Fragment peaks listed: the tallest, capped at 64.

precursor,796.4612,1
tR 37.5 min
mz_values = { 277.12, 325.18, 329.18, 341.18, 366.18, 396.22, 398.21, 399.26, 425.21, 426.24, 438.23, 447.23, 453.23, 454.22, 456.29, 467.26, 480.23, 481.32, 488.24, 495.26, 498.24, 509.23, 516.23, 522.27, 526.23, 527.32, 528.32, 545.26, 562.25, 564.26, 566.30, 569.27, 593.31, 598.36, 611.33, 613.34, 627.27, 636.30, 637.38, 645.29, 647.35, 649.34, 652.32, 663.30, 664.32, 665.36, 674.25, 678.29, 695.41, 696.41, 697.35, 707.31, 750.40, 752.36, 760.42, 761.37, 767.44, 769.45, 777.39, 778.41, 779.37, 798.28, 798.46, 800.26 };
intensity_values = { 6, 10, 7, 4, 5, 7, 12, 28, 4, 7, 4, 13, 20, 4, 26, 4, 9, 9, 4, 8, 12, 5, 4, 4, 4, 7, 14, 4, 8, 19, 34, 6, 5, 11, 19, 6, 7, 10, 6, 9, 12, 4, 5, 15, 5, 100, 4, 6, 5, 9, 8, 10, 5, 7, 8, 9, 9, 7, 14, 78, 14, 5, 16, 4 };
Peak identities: 399.26 y4 | 456.29 y5 +G | 527.32 y6 +A | 598.36 y7 +A | 695.41 y8 +P | 341.18 b4 | 398.21 b5 +G | 495.26 b6 +P | 566.30 b7 +A | 665.36 b8 +V | 647.35 b8-H2O | 467.26 a6 | 637.38 a8
Match: TPAAGPAVL
Assignment confidence: confident, 99%
Formula: C36H61N9O11; Monoisotopic mass: 795.4491 Da; Backbone bonds with an ion: 8 of 8; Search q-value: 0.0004; Taxon: Homo sapiens; Precursor neutral mass: 795.454 Da

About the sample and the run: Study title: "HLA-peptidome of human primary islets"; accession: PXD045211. The biological source of the sample is Homo sapiens. Sample conditions: material: pancreatic islets; clinical group: non-diabetic donor; treatment: none (untreated); extract: HLA class I-bound peptides (W6/32 immunoprecipitation). Was there a digestion step? No, the peptides were measured without protease treatment. Source instrument: timsTOF SCP.